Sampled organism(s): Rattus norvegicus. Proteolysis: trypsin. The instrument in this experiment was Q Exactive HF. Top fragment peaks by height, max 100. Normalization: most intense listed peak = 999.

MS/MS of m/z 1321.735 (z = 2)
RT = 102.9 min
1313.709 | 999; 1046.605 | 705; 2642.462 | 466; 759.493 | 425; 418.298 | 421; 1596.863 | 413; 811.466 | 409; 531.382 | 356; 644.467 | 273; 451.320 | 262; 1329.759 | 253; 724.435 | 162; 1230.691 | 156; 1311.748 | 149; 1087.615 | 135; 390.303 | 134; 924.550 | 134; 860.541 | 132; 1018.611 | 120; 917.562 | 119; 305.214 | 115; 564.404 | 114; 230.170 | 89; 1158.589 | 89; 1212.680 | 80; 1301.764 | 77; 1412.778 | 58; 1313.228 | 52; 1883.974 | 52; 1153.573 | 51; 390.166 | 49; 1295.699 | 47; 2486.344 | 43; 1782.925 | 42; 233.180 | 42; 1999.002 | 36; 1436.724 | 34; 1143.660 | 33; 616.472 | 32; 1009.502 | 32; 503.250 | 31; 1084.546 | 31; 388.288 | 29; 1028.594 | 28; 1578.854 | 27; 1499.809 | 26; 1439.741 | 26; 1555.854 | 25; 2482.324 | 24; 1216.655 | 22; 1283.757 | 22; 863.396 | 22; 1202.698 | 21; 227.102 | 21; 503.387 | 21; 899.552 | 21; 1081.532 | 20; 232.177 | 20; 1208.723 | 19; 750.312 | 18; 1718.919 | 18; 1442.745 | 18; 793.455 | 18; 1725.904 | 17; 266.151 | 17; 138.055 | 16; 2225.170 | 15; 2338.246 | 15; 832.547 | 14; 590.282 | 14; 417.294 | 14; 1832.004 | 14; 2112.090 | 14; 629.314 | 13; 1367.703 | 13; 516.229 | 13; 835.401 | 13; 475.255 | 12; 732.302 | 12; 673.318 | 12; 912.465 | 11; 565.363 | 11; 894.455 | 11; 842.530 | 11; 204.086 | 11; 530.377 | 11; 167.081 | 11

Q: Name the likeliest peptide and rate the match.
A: (tmtpro)-ILIDTGEPSVPEYISC(cam)LK(tmtpro) (confidence 0.99)

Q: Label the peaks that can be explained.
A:
227.102 internal EP
305.214 whole tag
390.166 internal PEY
390.303 a1
418.298 b1
451.320 y1
503.250 internal PEYI
503.387 a2
531.382 b2
564.404 y2
590.282 internal PEYIS
616.472 a3
644.467 b3
673.318 internal PSVPEY
724.435 y3
750.312 internal PEYISC(cam)
759.493 b4
793.455 y4-18
811.466 y4
832.547 a5
842.530 b5-18
860.541 b5
899.552 b6-18
917.562 b6
924.550 y5
1018.611 a7
1028.594 b7-18
1046.605 b7
1087.615 y6
1143.660 b8
1202.698 a9
1212.680 b9-18
1216.655 y7
1230.691 b9
1295.699 y8-18
1301.764 a10
1311.748 b10-18
1313.228 p-17^2
1313.709 y8
1329.759 b10
1412.778 y9
1499.809 y10
1555.854 b12
1578.854 y11-18
1596.863 y11
1718.919 b13
1725.904 y12
1782.925 y13
1832.004 b14
1883.974 y14
1999.002 y15
2112.090 y16
2225.170 y17
2642.462 p

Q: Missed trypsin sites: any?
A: Zero.

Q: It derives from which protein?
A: Endoribonuclease LACTB2 (Lactb2, Q561R9), residues 43 to 60.

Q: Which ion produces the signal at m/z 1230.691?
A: The peak at m/z 1230.691 is the ion b9, which here means the first 9 residues (ILIDTGEPS), charge 1+.